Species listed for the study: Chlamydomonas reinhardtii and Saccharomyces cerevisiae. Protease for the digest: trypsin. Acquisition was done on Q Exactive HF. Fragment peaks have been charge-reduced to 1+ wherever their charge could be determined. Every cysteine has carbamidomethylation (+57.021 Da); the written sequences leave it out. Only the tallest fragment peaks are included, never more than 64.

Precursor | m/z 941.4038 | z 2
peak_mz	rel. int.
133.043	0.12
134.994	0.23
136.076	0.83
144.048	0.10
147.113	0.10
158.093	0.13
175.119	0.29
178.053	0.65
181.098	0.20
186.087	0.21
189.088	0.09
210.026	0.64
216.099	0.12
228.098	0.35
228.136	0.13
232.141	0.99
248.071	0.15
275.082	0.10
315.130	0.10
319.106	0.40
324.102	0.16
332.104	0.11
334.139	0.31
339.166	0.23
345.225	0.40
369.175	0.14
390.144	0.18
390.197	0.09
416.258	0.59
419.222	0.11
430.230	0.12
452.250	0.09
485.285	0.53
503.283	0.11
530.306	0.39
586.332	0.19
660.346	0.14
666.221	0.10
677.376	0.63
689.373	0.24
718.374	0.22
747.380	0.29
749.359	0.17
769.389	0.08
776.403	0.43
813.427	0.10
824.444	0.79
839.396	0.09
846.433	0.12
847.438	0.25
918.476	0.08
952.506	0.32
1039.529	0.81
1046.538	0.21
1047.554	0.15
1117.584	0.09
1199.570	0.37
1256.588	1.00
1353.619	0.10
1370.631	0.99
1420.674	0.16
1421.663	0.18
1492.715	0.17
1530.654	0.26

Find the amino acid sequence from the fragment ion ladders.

Given a precursor m/z of 941.4038 and a charge of 2+, the neutral mass equals 1880.793 Da.

y-ion ladder, read starting at the C-terminus, from H2O plus a proton (19.018):
y1 175.119: +156.101 = R
y2 232.141: +57.022 = G
y3 345.225: +113.084 = L/I
y4 416.258: +71.033 = A
y5 530.306: +114.048 = N
y6 677.376: +147.070 = F
y7 824.444: +147.068 = F
y8 952.506: +128.062 = Q
y9 1039.529: +87.023 = S
y10 1199.570: +160.041 = C(+57.02)
y11 1256.588: +57.018 = G
y12 1370.631: +114.043 = N
y13 1530.654: +160.023 = C(+57.02)
Whole peptide (MH+) minus the last y ion: 351.15 = a stretch of undetermined residues

The steps fix [gap 351.15]CNGCSQFFNALGR, where a mass stands for residues that they leave open. Mass does not tell L from I, so L stands for either.

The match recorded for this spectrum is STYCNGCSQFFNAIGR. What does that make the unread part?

351.15 = STY (calculated 351.143)
The whole peptide comes to 1880.793 Da, against 1880.793 measured.

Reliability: 0.99
Annotated peaks:
133.043	C(cam) immonium
136.076	Y immonium
158.093	y1-NH3
175.119	y1
186.087	int. NA
189.088	b2
216.099	int. SQ
232.141	y2
248.071	int. CS
275.082	int. CN
324.102	int. YC
332.104	int. CNG
334.139	b3-H2O
345.225	y3
416.258	y4
530.306	y5
660.346	y6-NH3
666.221	b6-NH3
677.376	y6
824.444	y7
952.506	y8
1039.529	y9
1199.570	y10
1256.588	y11
1353.619	y12-NH3
1370.631	y12
1530.654	y13